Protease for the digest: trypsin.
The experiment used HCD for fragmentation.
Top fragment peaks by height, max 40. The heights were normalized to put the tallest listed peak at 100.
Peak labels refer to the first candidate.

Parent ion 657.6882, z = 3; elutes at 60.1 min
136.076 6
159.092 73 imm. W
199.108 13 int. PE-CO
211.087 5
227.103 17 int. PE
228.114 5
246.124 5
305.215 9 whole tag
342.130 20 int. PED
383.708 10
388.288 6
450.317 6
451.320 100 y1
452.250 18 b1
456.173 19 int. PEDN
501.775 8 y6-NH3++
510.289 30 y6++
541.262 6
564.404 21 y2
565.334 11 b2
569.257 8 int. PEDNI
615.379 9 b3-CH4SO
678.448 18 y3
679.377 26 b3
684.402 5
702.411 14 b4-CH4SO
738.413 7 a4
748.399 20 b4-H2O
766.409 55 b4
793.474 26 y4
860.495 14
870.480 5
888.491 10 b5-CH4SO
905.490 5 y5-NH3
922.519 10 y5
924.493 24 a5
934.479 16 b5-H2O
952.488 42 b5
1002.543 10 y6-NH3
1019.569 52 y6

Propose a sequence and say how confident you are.
(+304.21)-M(+15.99)LNSWPEDNIK(+304.21), very strong

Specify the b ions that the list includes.
b1, b2, b3, b4 and b5.

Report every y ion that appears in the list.
y1, y2, y3, y4, y5 and y6.

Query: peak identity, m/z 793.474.
Peak at m/z 793.474, assigned y4: the last 4 residues (DNIK), charge 1+.

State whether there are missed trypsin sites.
The peptide contains none.